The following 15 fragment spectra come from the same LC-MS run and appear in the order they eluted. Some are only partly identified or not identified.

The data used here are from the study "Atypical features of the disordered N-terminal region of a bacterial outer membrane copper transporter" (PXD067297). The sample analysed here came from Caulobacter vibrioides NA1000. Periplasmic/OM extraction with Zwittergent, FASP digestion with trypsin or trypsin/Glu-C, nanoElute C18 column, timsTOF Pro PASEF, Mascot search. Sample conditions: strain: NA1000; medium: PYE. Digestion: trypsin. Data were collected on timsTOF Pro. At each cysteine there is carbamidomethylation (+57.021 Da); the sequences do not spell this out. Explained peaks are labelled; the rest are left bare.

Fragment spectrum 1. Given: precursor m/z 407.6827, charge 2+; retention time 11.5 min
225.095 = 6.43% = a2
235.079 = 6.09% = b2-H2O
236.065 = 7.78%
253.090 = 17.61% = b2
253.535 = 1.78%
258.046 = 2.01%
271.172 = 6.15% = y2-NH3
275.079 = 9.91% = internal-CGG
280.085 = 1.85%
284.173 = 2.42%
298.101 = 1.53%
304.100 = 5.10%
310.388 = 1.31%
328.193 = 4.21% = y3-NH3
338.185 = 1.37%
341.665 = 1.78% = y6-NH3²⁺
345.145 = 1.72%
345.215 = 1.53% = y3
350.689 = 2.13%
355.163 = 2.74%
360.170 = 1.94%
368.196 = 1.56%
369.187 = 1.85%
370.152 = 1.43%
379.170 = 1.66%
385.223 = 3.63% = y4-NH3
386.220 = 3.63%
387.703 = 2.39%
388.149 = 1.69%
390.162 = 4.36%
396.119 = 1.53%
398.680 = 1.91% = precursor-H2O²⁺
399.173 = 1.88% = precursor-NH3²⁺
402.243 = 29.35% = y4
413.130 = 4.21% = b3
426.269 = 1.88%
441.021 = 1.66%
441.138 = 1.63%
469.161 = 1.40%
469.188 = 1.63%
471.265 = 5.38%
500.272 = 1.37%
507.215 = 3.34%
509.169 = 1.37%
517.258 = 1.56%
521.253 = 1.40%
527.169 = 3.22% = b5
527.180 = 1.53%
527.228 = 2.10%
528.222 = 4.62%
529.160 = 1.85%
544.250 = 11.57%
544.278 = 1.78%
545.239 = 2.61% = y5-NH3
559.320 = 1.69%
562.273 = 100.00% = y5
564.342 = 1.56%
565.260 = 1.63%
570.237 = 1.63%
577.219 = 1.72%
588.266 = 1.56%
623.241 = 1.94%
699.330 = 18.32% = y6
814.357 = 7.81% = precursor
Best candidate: DHCGGIR
ID confidence: good, 95%
Modified residues: only the fixed ones; Source protein: NADH-quinone oxidoreductase subunit F (nuoF, A0A0H3C9B9)

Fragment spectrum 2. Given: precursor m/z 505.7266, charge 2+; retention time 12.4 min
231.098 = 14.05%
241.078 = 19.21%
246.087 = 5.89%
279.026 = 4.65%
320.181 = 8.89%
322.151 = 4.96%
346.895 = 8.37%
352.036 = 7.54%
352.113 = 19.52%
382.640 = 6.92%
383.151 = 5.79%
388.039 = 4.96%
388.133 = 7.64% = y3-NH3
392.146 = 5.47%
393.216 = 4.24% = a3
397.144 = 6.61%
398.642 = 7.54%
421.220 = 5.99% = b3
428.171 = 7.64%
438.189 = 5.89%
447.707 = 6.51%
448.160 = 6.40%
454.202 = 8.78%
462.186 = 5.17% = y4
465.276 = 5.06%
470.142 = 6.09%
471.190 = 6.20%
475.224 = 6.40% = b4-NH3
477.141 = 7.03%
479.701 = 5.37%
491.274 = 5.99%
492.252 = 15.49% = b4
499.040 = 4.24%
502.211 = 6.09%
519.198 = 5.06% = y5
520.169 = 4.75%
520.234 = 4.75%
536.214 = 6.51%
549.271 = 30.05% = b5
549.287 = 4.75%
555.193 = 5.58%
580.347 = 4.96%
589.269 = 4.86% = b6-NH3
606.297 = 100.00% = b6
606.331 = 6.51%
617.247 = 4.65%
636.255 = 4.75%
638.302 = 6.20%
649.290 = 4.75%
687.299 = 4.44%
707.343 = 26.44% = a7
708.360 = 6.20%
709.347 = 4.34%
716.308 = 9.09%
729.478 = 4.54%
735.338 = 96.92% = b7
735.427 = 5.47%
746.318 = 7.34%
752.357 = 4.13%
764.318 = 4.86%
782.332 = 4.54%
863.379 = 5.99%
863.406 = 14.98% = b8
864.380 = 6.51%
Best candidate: RYTAGGEQE
ID confidence: firm, 98%
Modified residues: none; Source protein: TonB-dependent receptor (CCNA_03023, A0A0H3CAJ6)

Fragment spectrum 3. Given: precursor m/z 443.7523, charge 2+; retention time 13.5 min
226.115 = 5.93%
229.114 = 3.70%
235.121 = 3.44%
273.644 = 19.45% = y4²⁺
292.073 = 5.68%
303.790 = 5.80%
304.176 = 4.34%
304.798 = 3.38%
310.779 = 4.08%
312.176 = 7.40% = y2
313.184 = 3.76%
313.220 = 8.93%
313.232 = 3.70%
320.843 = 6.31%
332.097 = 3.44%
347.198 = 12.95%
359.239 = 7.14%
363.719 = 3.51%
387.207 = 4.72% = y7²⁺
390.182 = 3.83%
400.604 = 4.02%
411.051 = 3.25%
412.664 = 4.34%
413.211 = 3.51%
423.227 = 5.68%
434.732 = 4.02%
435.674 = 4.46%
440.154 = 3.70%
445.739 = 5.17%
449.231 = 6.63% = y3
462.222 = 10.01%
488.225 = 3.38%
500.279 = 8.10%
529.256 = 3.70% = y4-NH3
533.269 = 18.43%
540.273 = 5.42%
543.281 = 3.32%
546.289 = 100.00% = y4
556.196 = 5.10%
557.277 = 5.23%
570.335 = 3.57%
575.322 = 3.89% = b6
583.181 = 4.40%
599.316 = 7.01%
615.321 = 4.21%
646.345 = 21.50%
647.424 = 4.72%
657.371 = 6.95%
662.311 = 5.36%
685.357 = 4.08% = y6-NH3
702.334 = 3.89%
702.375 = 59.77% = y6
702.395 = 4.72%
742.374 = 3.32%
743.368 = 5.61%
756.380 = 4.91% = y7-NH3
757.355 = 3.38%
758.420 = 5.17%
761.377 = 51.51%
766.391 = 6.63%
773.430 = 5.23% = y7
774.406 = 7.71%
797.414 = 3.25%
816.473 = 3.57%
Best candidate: LAGVPHHR
ID confidence: good, 95%
Modified residues: none; Source protein: DUF2336 domain-containing protein (CCNA_02408, A0A0H3CC06)

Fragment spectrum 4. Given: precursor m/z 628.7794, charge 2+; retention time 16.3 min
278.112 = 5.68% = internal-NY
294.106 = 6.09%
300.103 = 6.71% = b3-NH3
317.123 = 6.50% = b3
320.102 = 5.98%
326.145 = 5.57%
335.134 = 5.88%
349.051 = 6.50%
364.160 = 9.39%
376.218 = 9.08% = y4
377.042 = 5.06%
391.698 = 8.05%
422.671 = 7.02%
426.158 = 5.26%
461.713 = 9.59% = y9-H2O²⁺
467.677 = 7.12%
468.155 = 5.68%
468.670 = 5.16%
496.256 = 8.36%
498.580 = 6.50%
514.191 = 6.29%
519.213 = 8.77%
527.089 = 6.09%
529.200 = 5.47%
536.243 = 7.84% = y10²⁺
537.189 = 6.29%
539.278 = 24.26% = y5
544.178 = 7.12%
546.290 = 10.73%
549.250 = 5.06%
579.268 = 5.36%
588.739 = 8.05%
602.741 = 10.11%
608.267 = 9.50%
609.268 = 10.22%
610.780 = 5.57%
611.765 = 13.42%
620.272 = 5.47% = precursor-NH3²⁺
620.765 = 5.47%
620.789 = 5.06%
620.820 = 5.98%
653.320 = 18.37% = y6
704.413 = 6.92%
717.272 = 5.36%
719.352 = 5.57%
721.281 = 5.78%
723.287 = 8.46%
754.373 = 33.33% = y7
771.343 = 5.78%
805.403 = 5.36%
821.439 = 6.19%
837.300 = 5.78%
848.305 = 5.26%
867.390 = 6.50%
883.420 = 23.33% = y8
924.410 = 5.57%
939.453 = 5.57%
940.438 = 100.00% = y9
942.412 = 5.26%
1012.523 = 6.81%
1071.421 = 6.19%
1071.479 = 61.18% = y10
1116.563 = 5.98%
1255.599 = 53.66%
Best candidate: GQMGQ[Deamidated]TNYSAAK
ID confidence: firm, 99%
Modified residues: deamidation on Q5; Source protein: Acetoacetyl-CoA reductase (CCNA_00545, A0A0H3C629)

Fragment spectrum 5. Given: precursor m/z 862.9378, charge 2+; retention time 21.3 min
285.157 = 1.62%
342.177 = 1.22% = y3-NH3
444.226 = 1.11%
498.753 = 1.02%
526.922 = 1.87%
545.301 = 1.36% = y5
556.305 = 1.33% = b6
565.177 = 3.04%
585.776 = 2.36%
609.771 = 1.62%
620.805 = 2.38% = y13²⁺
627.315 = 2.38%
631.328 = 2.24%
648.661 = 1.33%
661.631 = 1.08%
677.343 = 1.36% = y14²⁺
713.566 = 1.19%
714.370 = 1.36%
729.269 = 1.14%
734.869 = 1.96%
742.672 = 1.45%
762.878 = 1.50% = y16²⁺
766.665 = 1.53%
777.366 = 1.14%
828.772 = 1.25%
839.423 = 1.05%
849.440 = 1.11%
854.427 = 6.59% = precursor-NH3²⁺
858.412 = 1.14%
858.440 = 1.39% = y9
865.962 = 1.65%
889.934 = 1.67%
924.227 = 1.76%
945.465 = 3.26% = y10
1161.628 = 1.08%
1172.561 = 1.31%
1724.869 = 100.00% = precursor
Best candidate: SLGNIASHSNAGAVSSPR
ID confidence: good, 90%
Modified residues: none; Source protein: N-succinylarginine dihydrolase 1 (astB1, Q9AAL4)

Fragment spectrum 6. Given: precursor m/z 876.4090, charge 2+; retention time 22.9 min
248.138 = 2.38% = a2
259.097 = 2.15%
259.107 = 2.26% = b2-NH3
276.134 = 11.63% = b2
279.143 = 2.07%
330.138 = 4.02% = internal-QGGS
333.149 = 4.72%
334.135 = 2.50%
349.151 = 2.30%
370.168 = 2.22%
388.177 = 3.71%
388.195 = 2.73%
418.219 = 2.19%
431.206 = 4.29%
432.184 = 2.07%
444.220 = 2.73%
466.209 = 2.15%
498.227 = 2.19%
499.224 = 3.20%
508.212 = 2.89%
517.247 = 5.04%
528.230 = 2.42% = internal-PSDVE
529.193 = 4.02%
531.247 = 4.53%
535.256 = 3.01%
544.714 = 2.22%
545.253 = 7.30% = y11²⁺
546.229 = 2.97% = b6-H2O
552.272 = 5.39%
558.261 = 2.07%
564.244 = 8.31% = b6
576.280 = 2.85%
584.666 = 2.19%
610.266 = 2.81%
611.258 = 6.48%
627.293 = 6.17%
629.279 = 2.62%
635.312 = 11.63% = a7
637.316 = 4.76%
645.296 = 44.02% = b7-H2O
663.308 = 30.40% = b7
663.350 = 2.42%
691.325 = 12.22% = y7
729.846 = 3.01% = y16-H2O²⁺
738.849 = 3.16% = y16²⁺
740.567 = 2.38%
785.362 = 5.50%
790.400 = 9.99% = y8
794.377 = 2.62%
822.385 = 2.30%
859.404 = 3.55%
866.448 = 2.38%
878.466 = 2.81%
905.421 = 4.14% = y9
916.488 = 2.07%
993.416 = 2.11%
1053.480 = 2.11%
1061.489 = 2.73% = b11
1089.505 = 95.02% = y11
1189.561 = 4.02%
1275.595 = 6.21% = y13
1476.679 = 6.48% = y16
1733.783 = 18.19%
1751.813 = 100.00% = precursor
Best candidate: FQGGSSVPSDVEGSGDVK
ID confidence: good, 90%
Modified residues: none; Source protein: 2-oxoglutarate dehydrogenase E1 component (sucA, A0A0H3C4B5)

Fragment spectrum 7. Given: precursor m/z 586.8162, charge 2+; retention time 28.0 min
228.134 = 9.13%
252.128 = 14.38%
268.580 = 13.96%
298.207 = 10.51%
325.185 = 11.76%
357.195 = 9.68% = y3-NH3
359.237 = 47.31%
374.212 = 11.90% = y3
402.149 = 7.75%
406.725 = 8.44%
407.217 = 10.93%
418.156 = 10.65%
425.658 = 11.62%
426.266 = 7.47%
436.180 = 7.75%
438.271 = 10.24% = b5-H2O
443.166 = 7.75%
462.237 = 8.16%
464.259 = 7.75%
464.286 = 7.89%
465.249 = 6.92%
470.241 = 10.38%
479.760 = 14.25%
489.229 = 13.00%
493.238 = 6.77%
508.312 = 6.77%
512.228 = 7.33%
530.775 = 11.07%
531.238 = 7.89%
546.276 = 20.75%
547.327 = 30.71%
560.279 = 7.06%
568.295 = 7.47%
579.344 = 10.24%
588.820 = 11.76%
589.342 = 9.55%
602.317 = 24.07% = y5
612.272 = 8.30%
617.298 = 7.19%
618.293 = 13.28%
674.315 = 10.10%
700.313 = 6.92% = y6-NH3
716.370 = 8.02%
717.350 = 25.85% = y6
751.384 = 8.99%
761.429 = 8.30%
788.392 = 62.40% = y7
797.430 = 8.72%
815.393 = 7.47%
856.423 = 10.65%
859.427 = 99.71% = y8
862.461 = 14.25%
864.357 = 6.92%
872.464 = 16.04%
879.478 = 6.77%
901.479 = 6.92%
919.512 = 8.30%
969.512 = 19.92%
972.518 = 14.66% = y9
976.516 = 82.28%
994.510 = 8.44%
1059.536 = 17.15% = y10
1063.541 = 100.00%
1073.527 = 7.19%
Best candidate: ISIAADDLAQR
ID confidence: firm, 99%
Modified residues: none; Source protein: Methyl-accepting chemotaxis protein (CCNA_02364, A0A0H3CBW6)

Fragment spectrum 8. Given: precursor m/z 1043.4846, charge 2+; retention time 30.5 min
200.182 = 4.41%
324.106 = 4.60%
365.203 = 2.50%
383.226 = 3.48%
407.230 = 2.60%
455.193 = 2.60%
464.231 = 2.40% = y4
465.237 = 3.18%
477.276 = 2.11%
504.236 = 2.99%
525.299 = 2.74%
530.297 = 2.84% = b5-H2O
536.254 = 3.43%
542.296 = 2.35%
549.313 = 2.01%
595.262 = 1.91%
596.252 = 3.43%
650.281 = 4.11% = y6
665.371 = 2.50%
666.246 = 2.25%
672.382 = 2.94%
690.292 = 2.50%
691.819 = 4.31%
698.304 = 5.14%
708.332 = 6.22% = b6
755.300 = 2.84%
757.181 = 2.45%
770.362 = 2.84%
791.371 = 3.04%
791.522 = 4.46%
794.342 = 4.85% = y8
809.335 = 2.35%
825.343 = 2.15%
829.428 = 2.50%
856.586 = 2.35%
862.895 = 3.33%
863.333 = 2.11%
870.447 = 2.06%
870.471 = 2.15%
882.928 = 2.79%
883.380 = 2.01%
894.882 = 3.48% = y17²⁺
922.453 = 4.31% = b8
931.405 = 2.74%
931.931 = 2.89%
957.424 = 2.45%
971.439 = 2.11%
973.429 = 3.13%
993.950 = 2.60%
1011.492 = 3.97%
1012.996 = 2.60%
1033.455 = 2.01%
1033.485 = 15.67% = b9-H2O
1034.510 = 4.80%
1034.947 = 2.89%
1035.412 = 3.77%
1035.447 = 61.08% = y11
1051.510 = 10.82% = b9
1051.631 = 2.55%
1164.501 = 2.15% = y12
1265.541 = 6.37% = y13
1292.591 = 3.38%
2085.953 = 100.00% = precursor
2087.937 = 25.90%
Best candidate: LIASYCLTEPGSGSDAAAM[Oxidation]R
ID confidence: good, 90%
Modified residues: oxidation on M19; Source protein: Acyl-CoA dehydrogenase, short-chain specific (CCNA_01412, A0A0H3C6G8)

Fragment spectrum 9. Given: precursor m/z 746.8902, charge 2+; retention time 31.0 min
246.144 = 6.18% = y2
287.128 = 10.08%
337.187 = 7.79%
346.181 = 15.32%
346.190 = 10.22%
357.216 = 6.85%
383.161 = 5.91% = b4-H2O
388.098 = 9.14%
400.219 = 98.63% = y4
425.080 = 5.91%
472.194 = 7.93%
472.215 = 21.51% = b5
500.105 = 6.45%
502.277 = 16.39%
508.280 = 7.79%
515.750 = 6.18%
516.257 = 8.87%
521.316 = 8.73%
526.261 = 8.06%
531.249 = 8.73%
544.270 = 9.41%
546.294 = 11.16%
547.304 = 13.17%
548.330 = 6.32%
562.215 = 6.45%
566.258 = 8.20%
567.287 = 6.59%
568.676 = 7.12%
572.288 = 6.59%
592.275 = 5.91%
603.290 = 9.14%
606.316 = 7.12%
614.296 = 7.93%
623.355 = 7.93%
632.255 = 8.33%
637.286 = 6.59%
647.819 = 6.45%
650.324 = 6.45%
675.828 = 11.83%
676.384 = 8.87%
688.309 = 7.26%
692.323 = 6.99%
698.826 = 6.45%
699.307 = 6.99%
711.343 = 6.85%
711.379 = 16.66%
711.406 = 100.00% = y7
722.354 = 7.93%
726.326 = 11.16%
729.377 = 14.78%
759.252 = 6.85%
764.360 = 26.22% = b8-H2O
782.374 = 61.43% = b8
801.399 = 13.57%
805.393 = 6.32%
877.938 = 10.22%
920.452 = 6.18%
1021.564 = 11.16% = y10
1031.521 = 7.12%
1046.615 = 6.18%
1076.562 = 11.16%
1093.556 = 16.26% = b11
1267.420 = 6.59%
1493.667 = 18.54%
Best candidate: AQSNAPNVPLTPGVQ
ID confidence: fair, 75%

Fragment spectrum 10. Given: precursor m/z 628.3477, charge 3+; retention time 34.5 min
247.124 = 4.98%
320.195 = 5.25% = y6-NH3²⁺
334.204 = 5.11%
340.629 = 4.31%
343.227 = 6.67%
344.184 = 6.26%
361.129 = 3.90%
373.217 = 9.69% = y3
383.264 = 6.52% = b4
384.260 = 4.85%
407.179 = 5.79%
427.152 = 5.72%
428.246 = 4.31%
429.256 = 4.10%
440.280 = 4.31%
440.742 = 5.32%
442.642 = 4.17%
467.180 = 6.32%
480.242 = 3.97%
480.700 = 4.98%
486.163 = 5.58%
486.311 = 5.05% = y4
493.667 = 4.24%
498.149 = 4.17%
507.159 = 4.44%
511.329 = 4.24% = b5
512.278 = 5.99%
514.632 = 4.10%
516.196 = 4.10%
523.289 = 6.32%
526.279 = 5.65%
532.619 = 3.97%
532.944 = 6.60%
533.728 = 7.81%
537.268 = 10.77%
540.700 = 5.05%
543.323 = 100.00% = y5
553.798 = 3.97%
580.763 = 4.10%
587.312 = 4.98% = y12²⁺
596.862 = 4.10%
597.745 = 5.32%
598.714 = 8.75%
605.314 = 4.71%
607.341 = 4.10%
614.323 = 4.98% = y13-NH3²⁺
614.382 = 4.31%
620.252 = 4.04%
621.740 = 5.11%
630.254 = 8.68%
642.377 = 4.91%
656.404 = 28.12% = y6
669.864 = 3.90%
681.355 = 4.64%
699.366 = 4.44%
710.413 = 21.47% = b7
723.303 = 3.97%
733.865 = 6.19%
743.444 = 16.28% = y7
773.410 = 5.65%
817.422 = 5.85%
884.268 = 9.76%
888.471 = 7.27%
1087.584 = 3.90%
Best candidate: VAVLQQASTGGQSLGLTPR
ID confidence: good, 90%
Modified residues: none; Source protein: Uncharacterized protein (CCNA_00519, A0A0H3C615)

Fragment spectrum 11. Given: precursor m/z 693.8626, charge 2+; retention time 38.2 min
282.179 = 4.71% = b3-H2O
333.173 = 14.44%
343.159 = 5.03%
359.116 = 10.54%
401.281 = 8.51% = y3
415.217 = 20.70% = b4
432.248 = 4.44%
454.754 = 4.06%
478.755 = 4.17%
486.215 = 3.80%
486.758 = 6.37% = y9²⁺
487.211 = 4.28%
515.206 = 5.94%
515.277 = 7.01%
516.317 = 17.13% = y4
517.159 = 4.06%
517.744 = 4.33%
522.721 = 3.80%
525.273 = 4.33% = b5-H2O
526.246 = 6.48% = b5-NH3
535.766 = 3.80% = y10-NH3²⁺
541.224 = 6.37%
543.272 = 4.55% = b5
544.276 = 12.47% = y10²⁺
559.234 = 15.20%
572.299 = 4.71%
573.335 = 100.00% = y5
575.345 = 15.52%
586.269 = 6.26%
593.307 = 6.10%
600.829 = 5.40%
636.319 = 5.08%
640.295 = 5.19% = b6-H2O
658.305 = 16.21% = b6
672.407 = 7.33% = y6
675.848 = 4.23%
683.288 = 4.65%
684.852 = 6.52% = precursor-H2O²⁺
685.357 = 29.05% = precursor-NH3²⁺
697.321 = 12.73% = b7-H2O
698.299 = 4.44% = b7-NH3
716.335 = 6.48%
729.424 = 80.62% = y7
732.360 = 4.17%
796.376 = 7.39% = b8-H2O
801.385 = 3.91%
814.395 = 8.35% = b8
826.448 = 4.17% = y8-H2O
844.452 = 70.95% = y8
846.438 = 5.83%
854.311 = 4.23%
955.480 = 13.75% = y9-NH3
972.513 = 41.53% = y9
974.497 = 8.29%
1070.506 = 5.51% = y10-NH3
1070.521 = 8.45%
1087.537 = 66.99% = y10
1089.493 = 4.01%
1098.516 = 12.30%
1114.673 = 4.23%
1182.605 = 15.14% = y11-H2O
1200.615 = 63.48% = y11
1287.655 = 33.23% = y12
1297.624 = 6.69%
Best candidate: VSLDQDGVGDLIR
ID confidence: firm, 99%
Modified residues: none; Source protein: Pyruvate, phosphate dikinase (CCNA_01538, A0A0H3C7L8)

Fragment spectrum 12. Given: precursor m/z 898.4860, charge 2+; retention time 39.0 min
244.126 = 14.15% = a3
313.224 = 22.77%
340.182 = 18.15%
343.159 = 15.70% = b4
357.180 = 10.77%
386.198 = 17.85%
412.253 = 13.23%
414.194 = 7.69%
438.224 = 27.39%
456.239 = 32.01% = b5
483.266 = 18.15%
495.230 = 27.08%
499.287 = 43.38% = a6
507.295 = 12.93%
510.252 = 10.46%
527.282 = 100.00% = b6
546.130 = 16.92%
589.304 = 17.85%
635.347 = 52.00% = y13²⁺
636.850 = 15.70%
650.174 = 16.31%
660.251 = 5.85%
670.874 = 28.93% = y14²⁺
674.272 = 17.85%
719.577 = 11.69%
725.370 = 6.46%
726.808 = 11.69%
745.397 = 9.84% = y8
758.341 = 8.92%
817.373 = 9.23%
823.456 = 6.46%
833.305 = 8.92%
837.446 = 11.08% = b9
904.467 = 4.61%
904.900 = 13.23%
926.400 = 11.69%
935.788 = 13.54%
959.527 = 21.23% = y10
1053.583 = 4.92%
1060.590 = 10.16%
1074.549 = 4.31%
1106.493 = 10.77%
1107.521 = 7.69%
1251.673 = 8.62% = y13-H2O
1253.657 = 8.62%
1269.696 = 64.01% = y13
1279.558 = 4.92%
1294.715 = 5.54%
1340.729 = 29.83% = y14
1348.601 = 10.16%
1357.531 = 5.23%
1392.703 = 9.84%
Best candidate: DGVALAPNVTIGQGASIGR
ID confidence: good, 90%
Modified residues: none; Source protein: UDP-3-O-acylglucosamine N-acyltransferase (lpxD, B8GWR3)

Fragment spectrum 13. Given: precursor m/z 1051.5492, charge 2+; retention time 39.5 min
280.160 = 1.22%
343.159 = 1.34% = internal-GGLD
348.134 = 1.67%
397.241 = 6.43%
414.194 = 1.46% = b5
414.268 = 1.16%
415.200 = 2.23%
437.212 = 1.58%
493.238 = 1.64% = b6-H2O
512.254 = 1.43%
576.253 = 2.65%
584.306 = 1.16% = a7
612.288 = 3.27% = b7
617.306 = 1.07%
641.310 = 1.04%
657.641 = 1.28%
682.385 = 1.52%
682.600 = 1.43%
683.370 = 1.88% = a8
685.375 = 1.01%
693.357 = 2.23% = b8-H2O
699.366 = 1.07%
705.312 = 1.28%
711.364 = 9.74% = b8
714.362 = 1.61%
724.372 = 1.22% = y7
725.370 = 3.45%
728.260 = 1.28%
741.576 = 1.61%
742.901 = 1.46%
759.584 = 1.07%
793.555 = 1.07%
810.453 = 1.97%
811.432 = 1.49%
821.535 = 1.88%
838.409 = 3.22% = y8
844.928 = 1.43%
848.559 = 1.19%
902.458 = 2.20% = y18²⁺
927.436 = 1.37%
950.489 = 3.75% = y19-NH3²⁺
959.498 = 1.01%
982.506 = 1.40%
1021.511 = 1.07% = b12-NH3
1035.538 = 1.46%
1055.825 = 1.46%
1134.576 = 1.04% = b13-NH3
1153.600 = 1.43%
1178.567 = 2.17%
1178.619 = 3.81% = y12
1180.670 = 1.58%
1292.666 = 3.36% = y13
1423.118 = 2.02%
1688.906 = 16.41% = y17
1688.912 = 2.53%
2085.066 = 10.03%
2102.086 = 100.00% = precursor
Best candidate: AGGLDPTVVNGGIINAYGTNAK
ID confidence: good, 90%
Modified residues: none; Source protein: UDP-N-acetylmuramate--L-alanine ligase (murC, B8H086)

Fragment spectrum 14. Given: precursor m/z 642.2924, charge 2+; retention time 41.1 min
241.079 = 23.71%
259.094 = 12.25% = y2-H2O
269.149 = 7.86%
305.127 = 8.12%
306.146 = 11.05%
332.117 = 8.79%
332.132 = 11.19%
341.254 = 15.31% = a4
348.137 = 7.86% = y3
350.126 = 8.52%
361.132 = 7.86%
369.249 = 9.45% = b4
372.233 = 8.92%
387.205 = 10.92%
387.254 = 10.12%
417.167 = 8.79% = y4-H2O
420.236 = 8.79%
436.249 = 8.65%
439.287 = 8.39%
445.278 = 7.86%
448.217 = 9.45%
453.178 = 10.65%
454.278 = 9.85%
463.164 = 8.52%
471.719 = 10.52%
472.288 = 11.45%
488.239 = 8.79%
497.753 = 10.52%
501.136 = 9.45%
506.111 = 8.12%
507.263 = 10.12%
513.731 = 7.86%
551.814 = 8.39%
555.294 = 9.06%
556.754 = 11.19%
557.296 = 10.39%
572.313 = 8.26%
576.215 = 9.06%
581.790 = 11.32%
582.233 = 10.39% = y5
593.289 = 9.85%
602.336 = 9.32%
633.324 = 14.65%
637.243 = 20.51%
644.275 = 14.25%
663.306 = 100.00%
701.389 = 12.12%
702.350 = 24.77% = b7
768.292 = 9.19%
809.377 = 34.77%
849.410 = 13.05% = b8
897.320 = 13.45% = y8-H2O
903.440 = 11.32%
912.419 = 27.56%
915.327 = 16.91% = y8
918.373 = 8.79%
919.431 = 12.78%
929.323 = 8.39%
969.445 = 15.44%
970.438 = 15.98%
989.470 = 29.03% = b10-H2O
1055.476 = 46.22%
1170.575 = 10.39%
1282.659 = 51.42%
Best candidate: IGVVMDSFSAEE
ID confidence: fair, 70%

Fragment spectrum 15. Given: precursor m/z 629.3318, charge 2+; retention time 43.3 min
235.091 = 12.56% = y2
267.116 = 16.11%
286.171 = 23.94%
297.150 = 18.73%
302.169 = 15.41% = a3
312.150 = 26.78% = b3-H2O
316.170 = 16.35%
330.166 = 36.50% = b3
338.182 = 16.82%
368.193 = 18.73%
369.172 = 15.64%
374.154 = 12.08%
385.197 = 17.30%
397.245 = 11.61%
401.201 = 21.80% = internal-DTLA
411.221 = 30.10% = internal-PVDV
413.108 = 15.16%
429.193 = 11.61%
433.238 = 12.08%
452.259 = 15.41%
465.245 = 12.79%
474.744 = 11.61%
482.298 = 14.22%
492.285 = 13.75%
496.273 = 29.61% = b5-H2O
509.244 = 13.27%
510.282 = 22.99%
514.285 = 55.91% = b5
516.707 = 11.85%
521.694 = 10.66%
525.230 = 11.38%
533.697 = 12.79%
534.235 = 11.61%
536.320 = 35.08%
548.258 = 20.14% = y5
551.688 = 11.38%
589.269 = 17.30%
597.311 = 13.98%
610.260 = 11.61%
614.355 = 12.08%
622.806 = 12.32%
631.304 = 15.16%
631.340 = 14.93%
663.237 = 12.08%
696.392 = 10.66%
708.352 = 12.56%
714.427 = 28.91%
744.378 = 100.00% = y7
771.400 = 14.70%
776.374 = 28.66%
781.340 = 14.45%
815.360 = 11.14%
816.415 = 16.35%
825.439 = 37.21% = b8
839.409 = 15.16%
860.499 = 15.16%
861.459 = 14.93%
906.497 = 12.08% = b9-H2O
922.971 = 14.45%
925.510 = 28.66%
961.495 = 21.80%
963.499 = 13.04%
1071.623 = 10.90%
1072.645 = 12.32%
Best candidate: LDTLAPVDVVSE
ID confidence: fair, 70%